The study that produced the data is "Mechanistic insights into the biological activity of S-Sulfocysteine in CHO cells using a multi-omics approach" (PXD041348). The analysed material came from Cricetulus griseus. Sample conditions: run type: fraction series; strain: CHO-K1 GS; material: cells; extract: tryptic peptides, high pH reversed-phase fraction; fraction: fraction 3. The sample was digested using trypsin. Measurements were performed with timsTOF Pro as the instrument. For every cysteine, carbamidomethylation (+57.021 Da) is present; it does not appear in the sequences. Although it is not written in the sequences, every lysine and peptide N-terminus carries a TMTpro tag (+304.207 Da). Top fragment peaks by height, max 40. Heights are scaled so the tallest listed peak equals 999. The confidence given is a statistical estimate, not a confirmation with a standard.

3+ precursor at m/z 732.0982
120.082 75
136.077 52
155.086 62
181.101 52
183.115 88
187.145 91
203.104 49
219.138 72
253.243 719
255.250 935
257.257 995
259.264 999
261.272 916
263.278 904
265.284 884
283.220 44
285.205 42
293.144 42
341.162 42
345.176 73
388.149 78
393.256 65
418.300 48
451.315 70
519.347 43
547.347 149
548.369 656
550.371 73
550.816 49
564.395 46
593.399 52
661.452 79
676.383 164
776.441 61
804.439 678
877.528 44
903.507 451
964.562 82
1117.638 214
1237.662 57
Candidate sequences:
- LEEQVLTISSEIPK (confidence 0.99)
Modified residues: only the fixed ones
Elemental formula: C86[13C]14H170N18[15N]4O31
Monoisotopic mass: 2193.2753 Da
Error: -1.2 ppm
Share of listed intensity explained: 27%
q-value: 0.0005
Order not fixed by the main ion series: L6-T7, S10-E11
Ions assigned: 418.30 is b(1), 451.32 is y(1), 519.35 is a(2), 547.35 is b(2), 548.37 is y(2), 661.45 is y(3), 676.38 is b(3), 776.44 is a(4), 804.44 is b(4), 877.53 is y(5), 903.51 is b(5), 964.56 is y(6), 1117.64 is b(7)